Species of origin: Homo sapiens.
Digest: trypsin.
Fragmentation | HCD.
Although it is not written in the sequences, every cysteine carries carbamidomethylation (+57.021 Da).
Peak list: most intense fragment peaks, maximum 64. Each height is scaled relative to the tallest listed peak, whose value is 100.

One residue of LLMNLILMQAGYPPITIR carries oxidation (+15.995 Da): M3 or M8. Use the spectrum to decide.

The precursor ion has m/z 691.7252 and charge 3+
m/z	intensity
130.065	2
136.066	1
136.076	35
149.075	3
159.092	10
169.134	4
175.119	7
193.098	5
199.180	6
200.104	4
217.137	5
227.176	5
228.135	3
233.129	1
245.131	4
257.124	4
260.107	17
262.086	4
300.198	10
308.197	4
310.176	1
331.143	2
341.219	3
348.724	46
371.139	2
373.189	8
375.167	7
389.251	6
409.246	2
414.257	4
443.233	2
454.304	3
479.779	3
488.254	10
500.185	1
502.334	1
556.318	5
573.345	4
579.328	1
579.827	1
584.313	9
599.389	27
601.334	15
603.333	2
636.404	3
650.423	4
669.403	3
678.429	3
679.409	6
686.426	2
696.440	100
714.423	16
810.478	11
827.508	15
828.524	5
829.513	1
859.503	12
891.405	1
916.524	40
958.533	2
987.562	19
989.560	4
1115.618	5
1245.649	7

When tested against b5 at 601.334, b6 at 714.423 and b7 at 827.508, the placement at M3 holds and the placement at M8 does not. The peptide is LLM[+15.9949]NLILMQAGYPPITIR, with the modification on M3.

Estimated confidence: 99%
Peak identities: 136.076 [immonium Y] | 175.119 [y1] | 199.180 [a2] | 200.104 [internal QA] | 217.137 [internal LM-CO] | 227.176 [b2] | 228.135 [internal NL] | 245.131 [internal LM] | 257.124 [internal QAG] | 260.107 [internal MQ] | 262.086 [internal M[+15.9949]N] | 300.198 [y5²⁺] | 308.197 [internal PPI] | 331.143 [internal MQA] | 341.219 [internal NLI] | 348.724 [y6²⁺] | 373.189 [internal LMQ] | 375.167 [internal LM[+15.9949]N] | 389.251 [y3] | 409.246 [internal PPIT] | 454.304 [internal NLIL] | 488.254 [b4] | 502.334 [y4] | 573.345 [a5] | 584.313 [b5-NH3] | 599.389 [y5] | 601.334 [b5] | 650.423 [b6-CH4SO] | 678.429 [y6-H2O] | 679.409 [y6-NH3] | 686.426 [a6] | 696.440 [y6] | 714.423 [b6] | 810.478 [b7-NH3] | 827.508 [b7] | 859.503 [y7] | 916.524 [y8] | 987.562 [y9] | 1115.618 [y10]